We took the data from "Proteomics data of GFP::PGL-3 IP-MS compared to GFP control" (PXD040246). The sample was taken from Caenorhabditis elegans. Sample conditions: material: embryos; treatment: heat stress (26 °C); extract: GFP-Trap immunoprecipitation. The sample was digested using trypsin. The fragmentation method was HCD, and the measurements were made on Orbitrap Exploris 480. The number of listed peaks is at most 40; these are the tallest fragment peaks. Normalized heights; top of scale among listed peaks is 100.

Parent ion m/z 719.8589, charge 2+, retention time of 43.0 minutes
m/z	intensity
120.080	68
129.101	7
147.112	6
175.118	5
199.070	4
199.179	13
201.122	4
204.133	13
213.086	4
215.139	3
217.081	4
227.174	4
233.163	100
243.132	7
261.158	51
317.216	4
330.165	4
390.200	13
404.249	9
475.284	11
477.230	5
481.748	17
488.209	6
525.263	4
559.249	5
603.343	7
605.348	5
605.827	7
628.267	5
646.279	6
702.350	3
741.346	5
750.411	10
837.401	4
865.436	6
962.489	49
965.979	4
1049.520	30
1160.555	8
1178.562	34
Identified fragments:
- F immonium, 120.080
- y1-18, 129.101
- y1, 147.112
- internal ES-18, 199.070
- internal SI, 201.122
- y2, 204.133
- internal PD, 213.086
- internal LE-28, 215.139
- internal ES, 217.081
- a2, 233.163
- internal LE, 243.132
- b2, 261.158
- y3, 317.216
- internal LES, 330.165
- b3, 390.200
- y4, 404.249
- y5, 475.284
- b4, 477.230
- y9^2+, 481.748
- internal PDFQ, 488.209
- y10^2+, 525.263
- internal PDFQA, 559.249
- y6, 603.343
- internal PDFQAS, 646.279
- y7, 750.411
- y8, 865.436
- y9, 962.489
- y10, 1049.520
- y11-18, 1160.555
- y11, 1178.562
Putative IDs:
* FLESPDFQASIGK [fairly high, 90%]
Mods: none
Precursor error: -7.5 ppm
Intensity explained: 90%
Bonds covered: 11 of 12
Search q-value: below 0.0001
Source protein: Serine/threonine-protein phosphatase 2A regulatory subunit pptr-1 (pptr-1, O18178)
Organism: Caenorhabditis elegans
Observed mass: 1437.703 Da
Stretches of unproven order: F1-L2